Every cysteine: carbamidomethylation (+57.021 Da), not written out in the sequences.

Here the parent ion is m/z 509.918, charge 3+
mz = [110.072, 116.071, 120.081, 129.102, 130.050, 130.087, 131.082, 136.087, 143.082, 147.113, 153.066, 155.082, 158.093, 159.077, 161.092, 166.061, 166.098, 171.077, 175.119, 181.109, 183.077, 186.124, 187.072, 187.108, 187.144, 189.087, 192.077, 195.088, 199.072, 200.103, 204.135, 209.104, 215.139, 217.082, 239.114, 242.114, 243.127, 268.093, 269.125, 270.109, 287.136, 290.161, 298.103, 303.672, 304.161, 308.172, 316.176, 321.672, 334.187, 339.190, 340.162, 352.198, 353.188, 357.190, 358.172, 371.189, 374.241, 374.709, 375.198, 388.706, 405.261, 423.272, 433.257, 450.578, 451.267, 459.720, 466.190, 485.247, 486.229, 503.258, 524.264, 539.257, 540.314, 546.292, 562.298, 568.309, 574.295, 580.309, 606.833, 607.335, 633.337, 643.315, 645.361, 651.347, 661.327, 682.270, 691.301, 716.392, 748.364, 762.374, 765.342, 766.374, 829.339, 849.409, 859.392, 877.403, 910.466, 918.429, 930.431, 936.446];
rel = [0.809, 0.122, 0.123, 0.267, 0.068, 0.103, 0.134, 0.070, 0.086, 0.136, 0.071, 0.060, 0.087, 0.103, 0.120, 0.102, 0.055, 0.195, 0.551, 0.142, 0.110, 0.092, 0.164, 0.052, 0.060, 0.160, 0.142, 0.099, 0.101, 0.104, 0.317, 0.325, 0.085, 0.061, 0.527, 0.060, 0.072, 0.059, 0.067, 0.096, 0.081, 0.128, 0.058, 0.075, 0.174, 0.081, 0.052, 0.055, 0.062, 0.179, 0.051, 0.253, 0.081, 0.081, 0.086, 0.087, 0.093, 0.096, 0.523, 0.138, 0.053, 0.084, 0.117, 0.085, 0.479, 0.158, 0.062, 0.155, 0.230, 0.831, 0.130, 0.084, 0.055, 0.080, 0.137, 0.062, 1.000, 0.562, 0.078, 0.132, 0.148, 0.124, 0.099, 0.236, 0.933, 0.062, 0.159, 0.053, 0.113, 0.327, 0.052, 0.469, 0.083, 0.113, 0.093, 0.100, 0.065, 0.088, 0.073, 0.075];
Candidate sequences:
1. HTLVEADTSAQAER (confidence 99%)
Modifications: none; Molecular formula: C62H102N20O25; Calculated mass: 1526.7325 Da; Bond coverage: 12 of 13; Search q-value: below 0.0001; Organism: Dicentrarchus labrax; Observed mass: 1526.732 Da; Residues whose order the peaks leave open: H1-T2
Ions assigned: {"110.072": "immonium H", "131.082": "int SA-CO", "158.093": "y1-NH3", "159.077": "int SA", "161.092": "int TS-CO", "171.077": "int TS-H2O", "175.119": "y1", "187.072": "int AD", "187.144": "int TL-CO", "189.087": "int TS", "199.072": "int DT-H2O", "200.103": "int AQ", "215.139": "int TL", "217.082": "int DT", "239.114": "b2", "243.127": "y4-H2O++", "287.136": "y2-NH3", "304.161": "y2", "334.187": "b3-H2O", "352.198": "b3", "357.190": "y3-H2O", "358.172": "y3-NH3", "375.198": "y3", "423.272": "a4", "433.257": "b4-H2O", "451.267": "b4", "485.247": "y4-H2O", "486.229": "y4-NH3", "503.258": "y4", "562.298": "b5-H2O", "574.295": "y5", "580.309": "b5", "633.337": "b6-H2O", "643.315": "y6-H2O", "651.347": "b6", "661.327": "y6", "748.364": "b7-H2O", "762.374": "y7", "766.374": "b7", "849.409": "b8-H2O", "859.392": "y8-H2O", "877.403": "y8", "930.431": "y9-H2O", "936.446": "b9-H2O"}

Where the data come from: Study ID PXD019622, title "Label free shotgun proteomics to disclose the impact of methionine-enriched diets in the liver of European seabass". The biological material was derived from Dicentrarchus labrax. Conditions of this sample: material: liver; time: 85 days of feeding. Enzyme used for proteolysis: trypsin. Mass spectrometer: Q Exactive.